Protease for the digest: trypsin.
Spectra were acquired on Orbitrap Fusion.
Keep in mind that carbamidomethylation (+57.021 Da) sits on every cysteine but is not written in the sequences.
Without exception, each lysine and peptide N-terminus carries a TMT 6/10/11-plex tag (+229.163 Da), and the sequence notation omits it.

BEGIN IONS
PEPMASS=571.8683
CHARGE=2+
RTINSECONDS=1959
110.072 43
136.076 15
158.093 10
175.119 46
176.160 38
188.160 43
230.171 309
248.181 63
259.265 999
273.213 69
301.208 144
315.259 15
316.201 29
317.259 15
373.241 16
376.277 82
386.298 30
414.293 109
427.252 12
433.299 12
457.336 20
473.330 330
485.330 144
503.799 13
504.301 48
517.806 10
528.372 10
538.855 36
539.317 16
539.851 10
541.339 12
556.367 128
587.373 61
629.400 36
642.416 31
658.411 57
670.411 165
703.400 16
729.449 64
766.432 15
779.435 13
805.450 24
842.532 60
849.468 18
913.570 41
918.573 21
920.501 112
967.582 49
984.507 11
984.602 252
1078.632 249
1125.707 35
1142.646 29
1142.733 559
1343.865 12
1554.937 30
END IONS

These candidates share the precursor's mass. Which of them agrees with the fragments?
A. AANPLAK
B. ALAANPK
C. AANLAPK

Candidate B.

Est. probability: 0.99
Identified fragments: cleaved tag 230.171, a1 273.213, b1 301.208, y1 376.277, a2 386.298, b2 414.293, a3 457.336, y2 473.330, b3 485.330, a4 528.372, b4 556.367, y3 587.373, a5 642.416, y4 658.411, b5 670.411, y5 729.449, y6 842.532, precursor 1142.733